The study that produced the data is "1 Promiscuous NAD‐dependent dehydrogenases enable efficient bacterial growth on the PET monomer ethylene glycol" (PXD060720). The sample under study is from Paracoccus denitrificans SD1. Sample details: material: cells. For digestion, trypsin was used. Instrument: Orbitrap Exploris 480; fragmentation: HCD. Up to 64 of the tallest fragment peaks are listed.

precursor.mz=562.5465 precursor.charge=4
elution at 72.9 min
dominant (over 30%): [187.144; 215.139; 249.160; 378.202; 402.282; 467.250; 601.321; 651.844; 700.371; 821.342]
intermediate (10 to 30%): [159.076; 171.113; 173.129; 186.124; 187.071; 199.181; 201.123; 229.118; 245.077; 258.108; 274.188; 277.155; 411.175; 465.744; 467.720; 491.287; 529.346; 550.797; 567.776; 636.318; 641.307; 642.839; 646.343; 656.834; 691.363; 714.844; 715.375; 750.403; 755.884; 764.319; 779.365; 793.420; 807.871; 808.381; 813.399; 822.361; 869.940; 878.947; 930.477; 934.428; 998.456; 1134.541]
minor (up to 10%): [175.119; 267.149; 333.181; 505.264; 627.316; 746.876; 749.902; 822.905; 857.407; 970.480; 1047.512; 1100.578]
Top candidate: TLYILDEPTTGLHFEDVRK
Probability correct: 99%
PTMs: none
Chemical formula: C102H159N25O32
Calculated monoisotopic mass: 2246.1583 Da
Share of listed intensity explained: 60%
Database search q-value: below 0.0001
From protein: UvrABC system protein A (uvrA, P29927)
Residues: 14-32
Protein's organism: Paracoccus denitrificans
Measured neutral mass: 2246.157 Da
Order taken from the database: T1-L2, L5-E7, G11-L12, F14-D16, V17-K19
Assigned peaks:
402.28,y3
793.42,y6
930.48,y7
465.74,y7(2+)
1100.58,y9
550.80,y9(2+)
601.32,y10(2+)
651.84,y11(2+)
700.37,y12(2+)
467.25,y12(3+)
878.95,y15(2+)
215.14,b2
378.20,b3
491.29,b4
642.84,y11-H2O(2+)
691.36,y12-H2O(2+)
755.88,y13-H2O(2+)
813.40,y14-H2O(2+)
869.94,y15-H2O(2+)
187.14,a2
159.08,internal-TG
171.11,internal-GL
201.12,internal-LD-CO
229.12,internal-LD
245.08,internal-DE
249.16,internal-LY-CO
277.16,internal-LY
505.26,internal-YILD